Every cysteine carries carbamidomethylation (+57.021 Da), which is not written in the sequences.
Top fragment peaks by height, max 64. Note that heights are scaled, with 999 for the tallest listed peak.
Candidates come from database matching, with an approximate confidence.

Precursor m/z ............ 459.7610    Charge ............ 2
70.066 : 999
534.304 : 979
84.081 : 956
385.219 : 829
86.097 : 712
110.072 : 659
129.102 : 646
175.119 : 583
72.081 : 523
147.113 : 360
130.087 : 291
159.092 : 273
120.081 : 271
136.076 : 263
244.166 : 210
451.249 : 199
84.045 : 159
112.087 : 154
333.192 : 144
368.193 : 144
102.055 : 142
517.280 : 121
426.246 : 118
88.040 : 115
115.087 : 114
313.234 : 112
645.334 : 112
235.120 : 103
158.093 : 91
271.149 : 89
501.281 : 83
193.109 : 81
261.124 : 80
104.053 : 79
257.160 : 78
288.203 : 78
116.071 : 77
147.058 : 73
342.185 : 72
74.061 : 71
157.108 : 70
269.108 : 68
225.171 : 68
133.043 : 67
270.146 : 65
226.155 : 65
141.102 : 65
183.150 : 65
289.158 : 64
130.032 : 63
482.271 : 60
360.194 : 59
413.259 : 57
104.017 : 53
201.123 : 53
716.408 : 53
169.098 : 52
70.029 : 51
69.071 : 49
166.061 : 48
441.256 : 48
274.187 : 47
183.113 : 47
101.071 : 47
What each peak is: 175.119 [y1+ +R], 274.187 [y2+ +V], 534.304 [y4+ +PY], 385.219 [b3+ +RID], 482.271 [b4+ +P], 645.334 [b5+ +Y], 157.108 [y1-H2O+], 158.093 [y1-NH3+], 257.160 [y2-NH3+], 517.280 [y4-NH3+], 368.193 [b3-NH3+], 451.249 [parent-NH3++], 261.124 [internal PY], 360.194 [internal PYV], 70.066 [immonium P], 72.081 [immonium V], 86.097 [immonium L/I], 88.040 [immonium D], 112.087 [immonium R-NH3], 136.076 [immonium Y]
Candidate sequences: {"RIDPYVR": 0.95}
Elemental formula: C41H67N13O11; Error: -0.9 ppm; Matched intensity: 49%; Backbone bonds with an ion: 4 of 6; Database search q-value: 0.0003; Neutral mass: 917.507 Da

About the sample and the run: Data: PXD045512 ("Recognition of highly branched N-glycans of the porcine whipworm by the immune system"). The origin of the sample is Trichuris suis. The digestion used trypsin. Spectra from Q Exactive.